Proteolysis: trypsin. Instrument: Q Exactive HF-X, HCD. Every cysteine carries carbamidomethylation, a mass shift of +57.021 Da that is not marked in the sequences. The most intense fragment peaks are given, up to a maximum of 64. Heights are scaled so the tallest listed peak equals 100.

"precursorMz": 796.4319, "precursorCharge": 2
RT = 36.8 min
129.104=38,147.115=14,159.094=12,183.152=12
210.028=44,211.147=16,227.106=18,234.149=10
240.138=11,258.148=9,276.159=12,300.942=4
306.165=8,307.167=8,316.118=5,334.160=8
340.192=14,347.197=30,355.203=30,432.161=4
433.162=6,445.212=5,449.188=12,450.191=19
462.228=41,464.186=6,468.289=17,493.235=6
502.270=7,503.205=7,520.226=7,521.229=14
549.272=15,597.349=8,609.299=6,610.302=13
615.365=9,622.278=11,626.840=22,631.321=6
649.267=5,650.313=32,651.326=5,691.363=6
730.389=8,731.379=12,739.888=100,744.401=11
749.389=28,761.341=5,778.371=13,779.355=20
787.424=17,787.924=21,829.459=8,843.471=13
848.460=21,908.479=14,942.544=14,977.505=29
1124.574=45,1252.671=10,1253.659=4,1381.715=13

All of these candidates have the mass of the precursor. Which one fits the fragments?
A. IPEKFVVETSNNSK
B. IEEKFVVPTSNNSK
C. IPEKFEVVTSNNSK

IPEKFEVVTSNNSK (C). Match counts for b and y ions: 17 for A, 7 for B and 19 for C.

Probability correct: 0.99
Peak assignments: 147.115 (y1) | 234.149 (y2) | 549.272 (y5) | 650.313 (y6) | 749.389 (y7) | 848.460 (y8) | 977.505 (y9) | 1124.574 (y10) | 1252.671 (y11) | 626.840 (y11++) | 1381.715 (y12) | 691.363 (y12++) | 739.888 (y13++) | 211.147 (b2) | 340.192 (b3) | 468.289 (b4) | 615.365 (b5) | 744.401 (b6) | 843.471 (b7) | 942.544 (b8) | 129.104 (y1-H2O) | 445.212 (y4-NH3) | 731.379 (y7-H2O) | 597.349 (b5-H2O) | 183.152 (a2) | 787.424 (p-H2O++) | 787.924 (p-NH3++) | 227.106 (internal-PE) | 240.138 (internal-EK-H2O) | 258.148 (internal-EK) | 355.203 (internal-PEK) | 502.270 (internal-PEKF) | 631.321 (internal-PEKFE) | 730.389 (internal-PEKFEV)